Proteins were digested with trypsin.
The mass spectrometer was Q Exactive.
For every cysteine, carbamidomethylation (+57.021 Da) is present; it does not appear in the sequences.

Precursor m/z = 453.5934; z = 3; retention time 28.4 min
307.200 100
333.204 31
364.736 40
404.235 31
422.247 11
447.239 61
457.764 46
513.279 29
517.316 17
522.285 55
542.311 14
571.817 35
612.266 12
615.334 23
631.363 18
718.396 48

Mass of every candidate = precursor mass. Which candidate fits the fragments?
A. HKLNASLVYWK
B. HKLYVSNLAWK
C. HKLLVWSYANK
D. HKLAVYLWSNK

(B)

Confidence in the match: very high
Ion assignments: 404.24 is y3 +AWK, 517.32 is y4 +L, 631.36 is y5 +N, 718.40 is y6 +S, 542.31 is b4